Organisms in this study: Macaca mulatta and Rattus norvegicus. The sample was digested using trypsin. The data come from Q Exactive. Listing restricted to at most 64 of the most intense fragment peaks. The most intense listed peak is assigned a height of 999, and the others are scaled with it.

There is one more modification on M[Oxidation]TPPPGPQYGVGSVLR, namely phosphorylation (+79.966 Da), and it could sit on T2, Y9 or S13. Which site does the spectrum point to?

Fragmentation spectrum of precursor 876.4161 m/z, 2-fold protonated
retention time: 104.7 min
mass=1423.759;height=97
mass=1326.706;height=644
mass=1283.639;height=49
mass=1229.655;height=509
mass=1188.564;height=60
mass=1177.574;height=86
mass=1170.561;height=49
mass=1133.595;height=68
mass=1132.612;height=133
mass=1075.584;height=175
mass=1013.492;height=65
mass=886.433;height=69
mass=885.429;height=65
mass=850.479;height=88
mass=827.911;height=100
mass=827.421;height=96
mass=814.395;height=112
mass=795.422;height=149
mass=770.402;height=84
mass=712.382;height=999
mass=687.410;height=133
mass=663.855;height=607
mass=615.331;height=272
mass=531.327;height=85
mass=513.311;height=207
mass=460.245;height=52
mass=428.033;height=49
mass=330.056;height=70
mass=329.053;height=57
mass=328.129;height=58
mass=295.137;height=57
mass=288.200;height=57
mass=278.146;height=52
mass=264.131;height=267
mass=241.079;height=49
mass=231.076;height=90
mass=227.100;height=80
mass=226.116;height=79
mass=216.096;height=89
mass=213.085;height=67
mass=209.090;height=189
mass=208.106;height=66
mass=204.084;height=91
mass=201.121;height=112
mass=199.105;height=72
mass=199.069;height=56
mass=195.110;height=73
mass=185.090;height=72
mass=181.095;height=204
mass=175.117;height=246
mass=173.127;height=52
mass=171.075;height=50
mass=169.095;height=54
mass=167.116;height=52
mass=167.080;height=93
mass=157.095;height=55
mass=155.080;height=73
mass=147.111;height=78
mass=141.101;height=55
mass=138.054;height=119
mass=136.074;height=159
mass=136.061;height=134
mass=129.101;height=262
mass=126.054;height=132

Judged by y13(2+) at 663.855, y14(2+) at 712.382 and y13 at 1326.706, the fit is to T2 and not to Y9. The ion evidence from y13(2+) at 663.855, y14(2+) at 712.382 and y13 at 1326.706 matches a modified T2 and not a modification on S13. It sits on T2: M[Oxidation]T[Phospho]PPPGPQYGVGSVLR.

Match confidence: secure
Peak labels:
175.117	y1
288.200	y2
531.327	y5
687.410	y7
850.479	y8
1075.584	y10
1132.612	y11
1229.655	y12
615.331	y12(2+)
1326.706	y13
663.855	y13(2+)
1423.759	y14
712.382	y14(2+)
329.053	b2
513.311	y5-H2O
231.076	b2-H3PO4
328.129	b3-H3PO4
827.421	parent-H3PO4(2+)
129.101	int. GV-CO
155.080	int. PG
157.095	int. GV
167.116	int. PP-CO
195.110	int. PP
226.116	int. PQ
136.074	imm(Y)